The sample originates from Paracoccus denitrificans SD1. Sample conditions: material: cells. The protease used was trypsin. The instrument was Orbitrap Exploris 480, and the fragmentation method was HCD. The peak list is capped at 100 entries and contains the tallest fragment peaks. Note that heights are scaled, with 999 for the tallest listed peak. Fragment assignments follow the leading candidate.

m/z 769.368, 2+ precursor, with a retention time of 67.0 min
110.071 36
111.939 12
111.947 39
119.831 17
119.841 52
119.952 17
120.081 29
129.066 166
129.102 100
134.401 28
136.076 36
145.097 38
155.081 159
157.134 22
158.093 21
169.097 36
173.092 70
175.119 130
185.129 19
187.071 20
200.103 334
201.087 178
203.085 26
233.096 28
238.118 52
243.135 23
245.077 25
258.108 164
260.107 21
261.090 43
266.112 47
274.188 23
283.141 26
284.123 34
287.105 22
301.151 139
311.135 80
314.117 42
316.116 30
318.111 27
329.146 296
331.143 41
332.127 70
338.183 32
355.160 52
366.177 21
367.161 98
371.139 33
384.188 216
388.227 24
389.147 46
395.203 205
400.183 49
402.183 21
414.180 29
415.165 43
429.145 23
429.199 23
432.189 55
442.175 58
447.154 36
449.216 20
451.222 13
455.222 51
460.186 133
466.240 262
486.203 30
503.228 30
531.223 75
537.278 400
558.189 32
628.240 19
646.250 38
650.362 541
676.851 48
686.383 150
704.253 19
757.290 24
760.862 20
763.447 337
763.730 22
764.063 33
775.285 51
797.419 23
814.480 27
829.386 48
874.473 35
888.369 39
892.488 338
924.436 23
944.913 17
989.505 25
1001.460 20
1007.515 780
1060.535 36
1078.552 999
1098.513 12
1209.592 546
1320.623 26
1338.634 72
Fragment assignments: b2+ = 129.07, imm. Y = 136.08, internal-LA-CO = 157.13, y1-NH3+ = 158.09, internal-AE-CO = 173.09, y1+ = 175.12, internal-LA = 185.13, internal-AD = 187.07, b3+ = 200.10, internal-AE = 201.09, internal-MA = 203.09, internal-EM-CO = 233.10, internal-EI = 243.14, internal-DE = 245.08, internal-GAE = 258.11, internal-EM = 261.09, a4+ = 301.15, b4-H2O+ = 311.14, internal-AEM-H2O = 314.12, internal-ADE = 316.12, internal-MAD = 318.11, b4+ = 329.15, internal-AEM = 332.13, y2+ = 338.18, internal-GAEM = 389.15, y3+ = 395.20, internal-ADEI = 429.20, a5+ = 432.19, b5-H2O+ = 442.18, internal-EMAD = 447.15, y4-NH3+ = 449.22, b5+ = 460.19, y4+ = 466.24, a6+ = 503.23, b6+ = 531.22, y5+ = 537.28, b7-H2O+ = 628.24, b7+ = 646.25, y6+ = 650.36, p-NH3++ = 760.86, y7+ = 763.45, b8+ = 775.29, y8-H2O+ = 874.47, b9+ = 888.37, y8+ = 892.49, y9-H2O+ = 989.51, b10+ = 1001.46, y9+ = 1007.52, y10-H2O+ = 1060.54, y10+ = 1078.55, y11+ = 1209.59, y12-H2O+ = 1320.62, y12+ = 1338.63
Possible identities:
1. AGAEMADEILAAGYR, 99%
Mods: none | Theoretical neutral mass: 1536.7242 Da | Intensity explained: 78% | Bond coverage: 13 of 14 | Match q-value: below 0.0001 | Protein match: Periplasmic binding protein/LacI transcriptional regulator (Pden_1978, A1B3H6) | Protein positions: 171-185 | Order taken from the database: A1-G2